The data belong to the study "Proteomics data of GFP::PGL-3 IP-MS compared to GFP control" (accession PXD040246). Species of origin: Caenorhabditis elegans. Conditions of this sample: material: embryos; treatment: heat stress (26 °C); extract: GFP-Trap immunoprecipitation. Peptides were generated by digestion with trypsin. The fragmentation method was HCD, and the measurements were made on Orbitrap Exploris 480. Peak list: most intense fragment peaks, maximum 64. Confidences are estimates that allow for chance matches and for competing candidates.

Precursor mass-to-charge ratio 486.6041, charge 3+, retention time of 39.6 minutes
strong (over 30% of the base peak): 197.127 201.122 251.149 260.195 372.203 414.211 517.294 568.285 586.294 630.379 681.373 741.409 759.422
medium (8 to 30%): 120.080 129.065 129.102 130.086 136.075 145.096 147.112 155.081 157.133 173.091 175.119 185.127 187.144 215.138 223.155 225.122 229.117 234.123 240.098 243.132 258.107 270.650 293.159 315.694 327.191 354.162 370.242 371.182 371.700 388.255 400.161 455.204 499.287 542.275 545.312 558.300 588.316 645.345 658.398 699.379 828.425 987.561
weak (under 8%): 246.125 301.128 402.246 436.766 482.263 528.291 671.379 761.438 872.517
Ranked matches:
  LHYATIEIEQLK | 99%
Formula: C67H108N16O20; Calculated mass: 1456.7926 Da; Mass error: -1.4 ppm; Cleavages seen: 10 of 11; Protein: Ectopic P granules protein 2 (epg-2, Q95XR4); Location: 557-568; Species: Caenorhabditis elegans; Order taken from the database: L1-H2
Assigned peaks: 129.102 -> y1-H2O, 130.086 -> y1-NH3, 136.075 -> Y immonium, 145.096 -> int(AT-CO), 147.112 -> y1, 155.081 -> int(AT-H2O), 173.091 -> int(AT), 187.144 -> int(TI-CO), 197.127 -> int(TI-H2O), 215.138 -> int(TI), 223.155 -> a2, 234.123 -> b4-H2O++, 240.098 -> int(EQ-H2O), 243.132 -> b4++, 251.149 -> b2, 258.107 -> int(EQ), 260.195 -> y2, 301.128 -> int(HY), 315.694 -> y5++, 370.242 -> y3-H2O, 371.700 -> y6-NH3++, 388.255 -> y3, 414.211 -> b3, 499.287 -> y4-H2O, 517.294 -> y4, 558.300 -> a5, 568.285 -> b5-H2O, 586.294 -> b5, 630.379 -> y5, 681.373 -> b6-H2O, 699.379 -> b6, 741.409 -> y6-H2O, 759.422 -> y6, 828.425 -> b7, 872.517 -> y7